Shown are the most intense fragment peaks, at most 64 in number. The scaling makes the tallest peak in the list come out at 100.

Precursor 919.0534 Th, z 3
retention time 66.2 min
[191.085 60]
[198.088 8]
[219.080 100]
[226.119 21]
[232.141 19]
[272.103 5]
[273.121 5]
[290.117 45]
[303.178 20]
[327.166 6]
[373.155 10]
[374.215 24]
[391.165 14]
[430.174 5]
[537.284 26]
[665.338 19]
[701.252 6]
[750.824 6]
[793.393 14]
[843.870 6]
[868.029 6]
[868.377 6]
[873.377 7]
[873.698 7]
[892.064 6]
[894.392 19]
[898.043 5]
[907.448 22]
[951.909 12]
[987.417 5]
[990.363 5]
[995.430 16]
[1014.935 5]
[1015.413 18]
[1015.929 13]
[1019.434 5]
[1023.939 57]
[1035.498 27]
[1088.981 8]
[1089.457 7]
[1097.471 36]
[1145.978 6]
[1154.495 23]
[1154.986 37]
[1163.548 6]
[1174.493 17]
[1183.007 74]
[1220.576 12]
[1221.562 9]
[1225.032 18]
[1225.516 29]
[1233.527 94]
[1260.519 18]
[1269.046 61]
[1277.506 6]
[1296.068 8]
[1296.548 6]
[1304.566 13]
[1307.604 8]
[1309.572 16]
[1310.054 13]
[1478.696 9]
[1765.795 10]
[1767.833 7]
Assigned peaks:
191.085 a2
219.080 b2
226.119 b3-64
232.141 y2
272.103 b3-18
273.121 int(TGN)
290.117 b3
303.178 y3
327.166 b4-64
373.155 b4-18
374.215 y4
391.165 b4
430.174 b5-18
537.284 y5
665.338 y6
793.393 y7
907.448 y8
951.909 y17^2
990.363 b10
995.430 y18^2
1014.935 y19-18^2
1015.413 y19-17^2
1023.939 y19^2
1035.498 y9
1097.471 y20^2
1145.978 y21-17^2
1154.495 y21^2
1163.548 y10
1174.493 y22-17^2
1183.007 y22^2
1220.576 y11
1233.527 y23^2
1260.519 y24-17^2
1269.046 y24^2
1304.566 y25^2
1307.604 y12
1765.795 y16
Sequence: M(+15.99)AATGNFGSDTWGNSGQQNQQYAAGR with a sodium ion in place of a proton (+21.982 Da); the site is not settled [fairly confident]
Protein match: Uncharacterized protein (RvY_15624-1, A0A1D1VWR4)
Neutral mass: 2754.138 Da

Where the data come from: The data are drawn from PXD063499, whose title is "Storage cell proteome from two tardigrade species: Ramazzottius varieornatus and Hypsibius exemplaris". The study's record names Ramazzottius varieornatus and Hypsibius exemplaris. The peptides come from proteins digested with trypsin. Note that the data were acquired on Orbitrap Exploris 480 with HCD fragmentation.